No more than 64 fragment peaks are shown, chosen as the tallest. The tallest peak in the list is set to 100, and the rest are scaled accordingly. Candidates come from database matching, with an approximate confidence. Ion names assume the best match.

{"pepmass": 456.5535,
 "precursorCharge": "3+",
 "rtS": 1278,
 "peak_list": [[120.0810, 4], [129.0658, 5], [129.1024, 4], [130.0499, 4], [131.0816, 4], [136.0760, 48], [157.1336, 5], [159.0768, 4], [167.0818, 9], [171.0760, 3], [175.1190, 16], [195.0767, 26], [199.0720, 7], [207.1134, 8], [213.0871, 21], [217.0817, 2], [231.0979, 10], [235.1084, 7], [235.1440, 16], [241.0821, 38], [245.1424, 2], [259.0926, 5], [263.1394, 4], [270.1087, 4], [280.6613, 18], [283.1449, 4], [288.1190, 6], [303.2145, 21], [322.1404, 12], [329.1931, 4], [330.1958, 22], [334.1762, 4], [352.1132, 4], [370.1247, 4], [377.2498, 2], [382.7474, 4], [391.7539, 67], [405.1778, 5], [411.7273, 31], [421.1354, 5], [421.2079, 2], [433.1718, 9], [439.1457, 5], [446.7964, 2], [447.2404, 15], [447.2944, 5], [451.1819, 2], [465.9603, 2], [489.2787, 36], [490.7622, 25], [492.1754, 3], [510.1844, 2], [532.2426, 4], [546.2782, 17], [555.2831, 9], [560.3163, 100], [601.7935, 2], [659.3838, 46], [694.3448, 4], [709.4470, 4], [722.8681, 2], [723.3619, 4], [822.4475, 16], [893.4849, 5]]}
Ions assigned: y1+ +R = 175.1190; y2+ +K = 303.2145; y4+ +GE = 489.2787; y4++ = 245.1424; y5+ +A = 560.3163; y5++ = 280.6613; y6+ +V = 659.3838; y6++ = 330.1958; y7+ +Y = 822.4475; y7++ = 411.7273; y8+ +A = 893.4849; y9++ +S = 490.7622; y10++ +E = 555.2831; b2+ +EE = 259.0926; y10-H2O++ = 546.2782; b2-H2O+ = 241.0821; b3-H2O+ = 370.1247; a2+ = 231.0979; internal-AG = 129.0658; internal-SA-CO = 131.0816; internal-SA = 159.0768; internal-ES-H2O = 199.0720; internal-AY-CO = 207.1134; internal-ES = 217.0817; internal-AY = 235.1084; internal-YV-CO = 235.1440; internal-YV = 263.1394; internal-ESA-H2O = 270.1087; internal-ESA = 288.1190; internal-SAY = 322.1404; internal-AYV = 334.1762; internal-SAYV = 421.2079; internal-ESAY = 451.1819; Y immonium = 136.0760
What it could be:
  EEESAYVAGEKR (confident, 99%)
Mods: none | Molecular formula: C57H90N16O23 | Theoretical neutral mass: 1366.6365 Da | Bonds covered: 9 of 11 | From protein: NSFL1 cofactor p47 (NSFL1C, Q9UNZ2) | Residues: 162-173 | Observed mass: 1366.639 Da

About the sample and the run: Species of origin: Homo sapiens. The peptide ions were fragmented by HCD.